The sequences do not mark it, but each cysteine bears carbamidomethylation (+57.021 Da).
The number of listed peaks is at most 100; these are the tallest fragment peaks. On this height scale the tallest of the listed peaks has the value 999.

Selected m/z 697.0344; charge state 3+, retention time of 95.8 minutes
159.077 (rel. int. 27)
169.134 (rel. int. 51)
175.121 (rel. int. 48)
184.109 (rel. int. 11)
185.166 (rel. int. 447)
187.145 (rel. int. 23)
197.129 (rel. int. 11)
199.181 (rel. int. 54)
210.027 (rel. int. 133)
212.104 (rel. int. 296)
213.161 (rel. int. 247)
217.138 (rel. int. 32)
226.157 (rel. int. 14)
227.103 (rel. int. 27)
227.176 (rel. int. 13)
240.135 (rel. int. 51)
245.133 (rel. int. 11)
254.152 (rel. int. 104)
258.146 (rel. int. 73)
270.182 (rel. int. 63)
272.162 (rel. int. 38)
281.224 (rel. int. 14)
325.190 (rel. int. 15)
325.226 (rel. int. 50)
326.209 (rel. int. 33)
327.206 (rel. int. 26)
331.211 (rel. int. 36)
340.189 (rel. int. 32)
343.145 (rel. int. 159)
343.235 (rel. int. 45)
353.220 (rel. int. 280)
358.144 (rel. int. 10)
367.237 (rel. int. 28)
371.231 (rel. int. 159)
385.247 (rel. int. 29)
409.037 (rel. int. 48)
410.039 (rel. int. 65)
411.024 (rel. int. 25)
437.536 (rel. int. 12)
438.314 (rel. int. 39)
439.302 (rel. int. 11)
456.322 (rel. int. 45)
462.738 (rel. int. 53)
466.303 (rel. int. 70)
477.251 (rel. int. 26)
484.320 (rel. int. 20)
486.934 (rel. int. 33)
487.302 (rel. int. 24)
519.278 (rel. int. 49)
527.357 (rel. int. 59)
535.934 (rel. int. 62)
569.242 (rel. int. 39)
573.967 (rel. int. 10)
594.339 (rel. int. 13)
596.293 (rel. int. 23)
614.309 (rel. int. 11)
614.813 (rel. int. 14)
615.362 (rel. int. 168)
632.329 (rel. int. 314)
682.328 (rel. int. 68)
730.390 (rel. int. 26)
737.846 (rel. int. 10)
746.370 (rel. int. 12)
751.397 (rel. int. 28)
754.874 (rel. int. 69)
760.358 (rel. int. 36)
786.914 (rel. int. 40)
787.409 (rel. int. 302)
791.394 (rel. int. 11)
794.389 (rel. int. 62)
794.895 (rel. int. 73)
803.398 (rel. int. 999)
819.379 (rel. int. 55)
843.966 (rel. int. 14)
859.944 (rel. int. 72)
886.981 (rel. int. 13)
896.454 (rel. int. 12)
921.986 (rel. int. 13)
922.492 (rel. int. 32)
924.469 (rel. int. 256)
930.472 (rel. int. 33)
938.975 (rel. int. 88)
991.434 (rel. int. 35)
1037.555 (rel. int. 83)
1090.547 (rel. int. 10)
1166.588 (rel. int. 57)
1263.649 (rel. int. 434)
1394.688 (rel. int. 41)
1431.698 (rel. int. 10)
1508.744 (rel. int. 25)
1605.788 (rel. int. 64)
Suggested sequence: IVGTIPNMPEIHGDGAGVGVR (prob. 99%)
Calculated monoisotopic mass: 2088.0786 Da | Share of listed intensity explained: 82% | Cleavages seen: 16 of 20 | Measured neutral mass: 2088.081 Da | Residues whose order the peaks leave open: I1-V2, G15-A16, G17-V18, G19-V20
Peak labels: y16²⁺ at 803.398, a2 at 185.166, y13 at 1263.649, y13²⁺ at 632.329, y9 at 787.409, int(PN) at 212.104, b4-H2O at 353.220, y10 at 924.469, b2 at 213.161, y7 at 615.362, int(PNM) at 343.145, b4 at 371.231, int(GTI-H2O) at 254.152, y19²⁺ at 938.975, y11 at 1037.555, y16-H2O²⁺ iso1 at 794.895, int(VGT) at 258.146, y17²⁺ at 859.944, b5-H2O at 466.303, y15²⁺ at 754.874, int(PNMPEI) at 682.328, y16 at 1605.788, b3 at 270.182, y16-H2O²⁺ at 794.389, y12 at 1166.588, y10²⁺ at 462.738, int(VGT-H2O) at 240.135, y11²⁺ at 519.278, y1 at 175.121, a5 at 456.322, a4 at 343.235, y14 at 1394.688, int(PNMPE) at 569.242, int(GTI) at 272.162, y3 at 331.211, y19-NH3²⁺ at 930.472, int(PEI) at 340.189, int(PE) at 227.103, int(GT) at 159.077, int(PEIH) at 477.251, y8 at 730.390, y15 at 1508.744, y5 at 487.302, b5 at 484.320, int(IPN) at 325.190, int(PN-CO) at 184.109, int(MPE) at 358.144

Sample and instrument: The protease here was trypsin. The experiment used Q Exactive as its mass spectrometer.